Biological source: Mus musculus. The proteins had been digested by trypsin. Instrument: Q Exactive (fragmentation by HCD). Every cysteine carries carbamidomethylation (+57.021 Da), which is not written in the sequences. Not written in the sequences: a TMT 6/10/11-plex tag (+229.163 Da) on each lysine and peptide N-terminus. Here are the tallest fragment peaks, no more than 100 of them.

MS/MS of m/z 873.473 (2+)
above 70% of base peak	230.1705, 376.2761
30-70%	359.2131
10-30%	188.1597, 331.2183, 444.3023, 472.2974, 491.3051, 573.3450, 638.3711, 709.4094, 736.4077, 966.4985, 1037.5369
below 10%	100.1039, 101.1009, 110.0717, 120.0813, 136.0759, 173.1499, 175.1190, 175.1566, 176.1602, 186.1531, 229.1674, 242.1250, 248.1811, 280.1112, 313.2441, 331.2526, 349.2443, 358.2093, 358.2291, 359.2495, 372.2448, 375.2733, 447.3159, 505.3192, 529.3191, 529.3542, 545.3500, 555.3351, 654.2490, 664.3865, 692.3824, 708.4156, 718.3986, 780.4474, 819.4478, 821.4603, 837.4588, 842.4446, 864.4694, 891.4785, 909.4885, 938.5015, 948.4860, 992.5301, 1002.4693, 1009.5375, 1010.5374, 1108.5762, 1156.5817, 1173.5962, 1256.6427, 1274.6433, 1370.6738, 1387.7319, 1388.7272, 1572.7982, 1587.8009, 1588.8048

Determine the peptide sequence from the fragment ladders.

In neutral form, the 2+ precursor at m/z 873.473 has a mass of 1744.931 Da.

y series, read from the C-terminus, beginning at water plus a proton (19.018):
y1 376.2761: +357.2583 = K(+229.16)
y2 491.3051: +115.0290 = D
y3 638.3711: +147.0660 = F
y4 709.4094: +71.0383 = A
y5 780.4474: +71.0380 = A
y6 909.4885: +129.0411 = E
y7 1010.5374: +101.0489 = T
y8 1173.5962: +163.0588 = Y
y9 1274.6433: +101.0471 = T
y10 1387.7319: +113.0886 = L/I
Step from the last y ion to MH+: 358.21 = E with the terminal +229.16

In the b series, reading runs from the N-terminus and begins at a proton (1.007):
b1 359.2131: +358.2058 = E with the terminal +229.16
b2 472.2974: +113.0843 = L/I
b3 573.3450: +101.0476 = T
b4 736.4077: +163.0627 = Y
b5 837.4588: +101.0511 = T
b6 966.4985: +129.0397 = E
b7 1037.5369: +71.0384 = A
b8 1108.5762: +71.0393 = A
b10 1370.6738: +262.0976 = maybe D + F, or M + M; order not shown
Remainder from the last b ion to MH+ minus water: 357.25 = K(+229.16)

Matched to ELTYTEAAFDK, 1744.929 Da calc. The steps do not tell L from I, so the letters chosen there are not shown by the ladders.

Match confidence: 99%
Annotation:
- whole tag, 230.1705
- y1, 376.2761
- b1, 359.2131
- b2, 472.2974
- a1, 331.2183
- b3, 573.3450
- b6, 966.4985
- y4, 709.4094
- y3, 638.3711
- y2, 491.3051
- a2, 444.3023
- b7, 1037.5369
- b4, 736.4077
- y5, 780.4474
- y7, 1010.5374
- b3-H2O, 555.3351
- b5, 837.4588
- b10, 1370.6738
- b4-H2O, 718.3986
- a4, 708.4156
- a3, 545.3500
- b8, 1108.5762
- b5-H2O, 819.4478
- y6, 909.4885
- immonium F, 120.0813
- immonium Y, 136.0759
- y9, 1274.6433
- b6-H2O, 948.4860
- precursor-H2O²⁺, 864.4694
- y1-NH3, 359.2495
- y8, 1173.5962
- y10+i, 1388.7272
- y10, 1387.7319
- y6-H2O, 891.4785
- y4-NH3, 692.3824
- a6, 938.5015
- y7-H2O, 992.5301
- y8-NH3, 1156.5817
- y9-H2O, 1256.6427
- a7, 1009.5375